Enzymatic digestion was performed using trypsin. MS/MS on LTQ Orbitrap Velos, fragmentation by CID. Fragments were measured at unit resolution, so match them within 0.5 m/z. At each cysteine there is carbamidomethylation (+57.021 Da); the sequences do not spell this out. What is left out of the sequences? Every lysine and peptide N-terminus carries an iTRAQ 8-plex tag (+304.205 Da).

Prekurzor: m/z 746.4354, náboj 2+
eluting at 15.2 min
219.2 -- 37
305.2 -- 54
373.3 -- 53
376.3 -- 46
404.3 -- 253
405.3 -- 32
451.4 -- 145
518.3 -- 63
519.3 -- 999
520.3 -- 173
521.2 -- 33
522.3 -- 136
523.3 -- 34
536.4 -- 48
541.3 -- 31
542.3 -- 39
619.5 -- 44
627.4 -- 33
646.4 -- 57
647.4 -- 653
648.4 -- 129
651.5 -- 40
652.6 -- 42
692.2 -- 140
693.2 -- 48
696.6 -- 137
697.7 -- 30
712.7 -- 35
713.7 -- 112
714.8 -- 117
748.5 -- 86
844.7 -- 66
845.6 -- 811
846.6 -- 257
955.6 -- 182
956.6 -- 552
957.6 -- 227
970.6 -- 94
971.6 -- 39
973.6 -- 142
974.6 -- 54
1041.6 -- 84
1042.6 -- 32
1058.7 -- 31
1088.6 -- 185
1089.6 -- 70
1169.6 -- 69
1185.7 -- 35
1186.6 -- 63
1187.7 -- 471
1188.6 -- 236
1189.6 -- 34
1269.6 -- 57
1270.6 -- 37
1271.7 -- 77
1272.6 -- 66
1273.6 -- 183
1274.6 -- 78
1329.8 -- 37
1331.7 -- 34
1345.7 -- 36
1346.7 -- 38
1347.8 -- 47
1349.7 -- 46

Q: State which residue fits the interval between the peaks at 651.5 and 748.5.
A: With a residue mass of 97.1, proline (P) matches the gap of 97.0.

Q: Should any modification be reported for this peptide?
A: Negative.

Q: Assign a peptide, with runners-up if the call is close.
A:
1) VDQPPEAK - 0.99

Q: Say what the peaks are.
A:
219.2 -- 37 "n/a"
305.2 -- 54 "n/a"
373.3 -- 53 "n/a"
376.3 -- 46 "a1"
404.3 -- 253 "b1"
405.3 -- 32 "b1 isotope"
451.4 -- 145 "y1"
518.3 -- 63 "n/a"
519.3 -- 999 "b2"
520.3 -- 173 "b2 isotope"
521.2 -- 33 "n/a"
522.3 -- 136 "y2"
523.3 -- 34 "y2 isotope"
536.4 -- 48 "n/a"
541.3 -- 31 "n/a"
542.3 -- 39 "n/a"
619.5 -- 44 "a3"
627.4 -- 33 "n/a"
646.4 -- 57 "n/a"
647.4 -- 653 "b3"
648.4 -- 129 "b3 isotope"
651.5 -- 40 "y3"
652.6 -- 42 "n/a"
692.2 -- 140 "n/a"
693.2 -- 48 "n/a"
696.6 -- 137 "n/a"
697.7 -- 30 "n/a"
712.7 -- 35 "n/a"
713.7 -- 112 "n/a"
714.8 -- 117 "n/a"
748.5 -- 86 "y4"
844.7 -- 66 "n/a"
845.6 -- 811 "y5"
846.6 -- 257 "y5 isotope"
955.6 -- 182 "y6-H2O"
956.6 -- 552 "y6-NH3"
957.6 -- 227 "y6-NH3 isotope"
970.6 -- 94 "b6"
971.6 -- 39 "b6 isotope"
973.6 -- 142 "y6"
974.6 -- 54 "y6 isotope"
1041.6 -- 84 "b7"
1042.6 -- 32 "b7 isotope"
1058.7 -- 31 "n/a"
1088.6 -- 185 "y7"
1089.6 -- 70 "y7 isotope"
1169.6 -- 69 "n/a"
1185.7 -- 35 "n/a"
1186.6 -- 63 "n/a"
1187.7 -- 471 "n/a"
1188.6 -- 236 "n/a"
1189.6 -- 34 "n/a"
1269.6 -- 57 "n/a"
1270.6 -- 37 "n/a"
1271.7 -- 77 "n/a"
1272.6 -- 66 "n/a"
1273.6 -- 183 "n/a"
1274.6 -- 78 "n/a"
1329.8 -- 37 "n/a"
1331.7 -- 34 "n/a"
1345.7 -- 36 "n/a"
1346.7 -- 38 "n/a"
1347.8 -- 47 "n/a"
1349.7 -- 46 "n/a"